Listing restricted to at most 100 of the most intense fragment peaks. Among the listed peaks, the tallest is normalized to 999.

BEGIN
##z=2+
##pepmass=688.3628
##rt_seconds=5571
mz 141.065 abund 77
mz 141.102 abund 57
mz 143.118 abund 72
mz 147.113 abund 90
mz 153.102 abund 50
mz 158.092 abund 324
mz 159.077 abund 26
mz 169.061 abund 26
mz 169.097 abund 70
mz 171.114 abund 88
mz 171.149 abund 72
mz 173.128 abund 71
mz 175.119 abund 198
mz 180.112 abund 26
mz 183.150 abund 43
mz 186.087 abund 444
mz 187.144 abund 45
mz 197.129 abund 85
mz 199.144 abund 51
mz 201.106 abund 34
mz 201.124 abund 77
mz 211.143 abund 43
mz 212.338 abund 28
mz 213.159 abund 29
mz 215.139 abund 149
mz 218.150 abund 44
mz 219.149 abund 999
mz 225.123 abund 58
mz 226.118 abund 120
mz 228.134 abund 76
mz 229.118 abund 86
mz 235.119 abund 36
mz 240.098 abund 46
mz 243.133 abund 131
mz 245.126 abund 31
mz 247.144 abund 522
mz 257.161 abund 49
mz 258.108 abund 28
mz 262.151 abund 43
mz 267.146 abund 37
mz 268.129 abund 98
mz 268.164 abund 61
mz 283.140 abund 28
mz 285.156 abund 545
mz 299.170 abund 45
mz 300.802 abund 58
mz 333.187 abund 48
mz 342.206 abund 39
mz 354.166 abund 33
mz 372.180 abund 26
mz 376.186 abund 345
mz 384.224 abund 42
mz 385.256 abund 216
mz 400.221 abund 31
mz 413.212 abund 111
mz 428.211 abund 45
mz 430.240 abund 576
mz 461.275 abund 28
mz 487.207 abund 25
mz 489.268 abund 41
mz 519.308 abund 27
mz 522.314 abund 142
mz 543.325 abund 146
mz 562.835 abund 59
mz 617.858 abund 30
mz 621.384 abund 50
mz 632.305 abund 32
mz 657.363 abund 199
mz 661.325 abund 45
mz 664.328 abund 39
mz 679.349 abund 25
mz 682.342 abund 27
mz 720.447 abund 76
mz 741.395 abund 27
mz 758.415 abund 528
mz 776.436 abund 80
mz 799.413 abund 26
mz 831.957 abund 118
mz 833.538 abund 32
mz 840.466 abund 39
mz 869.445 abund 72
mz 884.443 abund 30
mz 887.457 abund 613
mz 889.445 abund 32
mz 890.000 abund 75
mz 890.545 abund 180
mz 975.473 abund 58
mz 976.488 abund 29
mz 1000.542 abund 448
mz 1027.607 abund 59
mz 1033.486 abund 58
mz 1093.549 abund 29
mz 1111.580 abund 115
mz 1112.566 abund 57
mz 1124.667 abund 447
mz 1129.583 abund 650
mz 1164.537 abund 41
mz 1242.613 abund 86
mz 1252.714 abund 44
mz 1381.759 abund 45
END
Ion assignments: y1 = 175.119, y2 = 262.151, y3 = 333.187, y4 = 430.240, y5 = 543.325, y6 = 657.363, y7 = 758.415, y8 = 887.457, y9 = 1000.542, y10 = 1129.583, b2 = 247.144, b3 = 376.186, b4 = 489.268, y1-NH3 = 158.092, y2-NH3 = 245.126, y4-NH3 = 413.212, y7-NH3 = 741.395, y8-H2O = 869.445, y10-H2O = 1111.580, y10-NH3 = 1112.566, a2 = 219.149, a4 = 461.275, internal-AS-H2O = 141.065, internal-PA-CO = 141.102, internal-AS = 159.077, internal-PA = 169.097, internal-LP-CO = 183.150, internal-VE-CO = 201.124, internal-LP = 211.143, internal-EL-CO = 215.139, internal-EL-H2O = 225.123, internal-NL = 228.134, internal-VE = 229.118, internal-EL = 243.133
Possible identities: {"FVELETNLPASR": "near certain, 99%"}
PTMs: none
Chemical formula: C61H98N16O20
Precursor error: -2.4 ppm
Matched intensity: 59%
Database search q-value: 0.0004
Protein match: D-dopachrome decarboxylase (Ddt, P80254)
Protein positions: 3-14
Neutral mass: 1374.711 Da
Termini: one end was not made by the enzyme
Order not fixed by the main ion series: F1-V2

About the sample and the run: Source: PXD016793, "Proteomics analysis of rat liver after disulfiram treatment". The sample was sourced from Rattus norvegicus. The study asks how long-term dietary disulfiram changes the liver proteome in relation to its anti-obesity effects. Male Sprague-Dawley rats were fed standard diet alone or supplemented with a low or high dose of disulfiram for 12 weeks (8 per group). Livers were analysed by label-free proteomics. Recorded for this sample: strain: Sprague-Dawley; material: liver; treatment: none (standard diet alone); dose: 0 mg/kg body weight; medium: standard diet; time: 12 weeks. Proteolytic enzyme: trypsin. Acquired on Q Exactive with HCD.